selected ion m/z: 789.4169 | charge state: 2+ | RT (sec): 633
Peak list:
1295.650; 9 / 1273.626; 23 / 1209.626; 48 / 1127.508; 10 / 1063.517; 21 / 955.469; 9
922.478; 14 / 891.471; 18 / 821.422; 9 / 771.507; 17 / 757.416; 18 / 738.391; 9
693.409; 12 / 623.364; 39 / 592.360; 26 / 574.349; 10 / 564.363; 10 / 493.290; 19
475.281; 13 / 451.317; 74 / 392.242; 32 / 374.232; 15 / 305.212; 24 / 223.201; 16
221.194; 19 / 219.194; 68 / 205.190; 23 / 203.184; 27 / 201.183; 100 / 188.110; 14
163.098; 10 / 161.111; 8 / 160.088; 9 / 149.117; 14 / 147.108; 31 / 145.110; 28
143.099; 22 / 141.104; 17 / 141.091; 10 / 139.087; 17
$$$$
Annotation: y1 +K(itraq8) 451.32, y3 +GD 623.36, y4 +D 738.39, b1 +(itraq8)-S 392.24, b2 +T 493.29, b3 +V 592.36, b4 +T 693.41, b6 +M(ox)D 955.47, b8 +GD 1127.51, y5-CH4SO 821.42, y6-CH4SO 922.48, b2-H2O 475.28, b3-H2O 574.35, b6-CH4SO 891.47, b8-CH4SO 1063.52, a3 564.36, precursor-CH4SO^2 757.42, tag ion 305.21
Suggested sequence: (itraq8)-STVTM(ox)DGDK(itraq8) [confident, 99%]
Monoisotopic mass: 1576.8228 Da
Precursor error: -2.2 ppm
Explained intensity: 40%
Cleavages seen: 7 of 8
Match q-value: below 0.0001
From protein: Cellular retinoic acid-binding protein 1 (A0A3Q1GP87)
Residues: 83-91
Measured neutral mass: 1576.819 Da

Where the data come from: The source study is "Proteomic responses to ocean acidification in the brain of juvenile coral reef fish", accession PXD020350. Organism of origin: Acanthochromis polyacanthus. Sample conditions: material: whole brain; time: juvenile, 5 weeks old; extract: protein, tryptic peptides, SCX fractionated; mixed channels: control and elevated CO2 (short-term, long-term, inter-generational) for sensitive and tolerant parental phenotypes. Cleaved with trypsin. Spectrometer: Q Exactive HF.